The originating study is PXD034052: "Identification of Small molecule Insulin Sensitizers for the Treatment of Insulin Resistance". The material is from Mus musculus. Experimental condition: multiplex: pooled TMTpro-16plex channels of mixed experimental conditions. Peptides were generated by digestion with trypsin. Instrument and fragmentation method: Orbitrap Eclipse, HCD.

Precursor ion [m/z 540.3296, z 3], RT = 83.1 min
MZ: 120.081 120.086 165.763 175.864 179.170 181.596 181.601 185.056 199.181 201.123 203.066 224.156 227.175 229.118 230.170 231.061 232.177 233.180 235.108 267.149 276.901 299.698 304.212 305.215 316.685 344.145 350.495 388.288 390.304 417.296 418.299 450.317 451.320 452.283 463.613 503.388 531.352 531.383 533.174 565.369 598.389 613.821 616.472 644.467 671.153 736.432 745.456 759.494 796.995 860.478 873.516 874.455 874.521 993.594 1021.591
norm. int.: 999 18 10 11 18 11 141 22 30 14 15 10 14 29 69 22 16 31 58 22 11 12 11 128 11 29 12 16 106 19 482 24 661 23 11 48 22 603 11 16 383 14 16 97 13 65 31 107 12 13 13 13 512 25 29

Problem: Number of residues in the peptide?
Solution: 8 residues in total.

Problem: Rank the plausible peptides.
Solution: (+304.21)-LLLDDFFK(+304.21)
Estimated confidence: 99%

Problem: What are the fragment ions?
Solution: y1 (451.320), y2 (598.389), y2(2+) (299.698), y3 (745.456), y4 (860.478), b1 (418.299), b2 (531.383), b3 (644.467), b4 (759.494), b5 (874.521), b6 (1021.591), a1 (390.304), a2 (503.388), a3 (616.472), a6 (993.594), int(LL-CO) (199.181), int(LD-CO) (201.123), int(DD-CO) (203.066), int(LL) (227.175), int(LD) (229.118), int(DD) (231.061), int(LDD) (344.145), immonium F (120.081), whole tag (305.215)

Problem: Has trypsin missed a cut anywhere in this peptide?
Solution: Missed cleavages: none.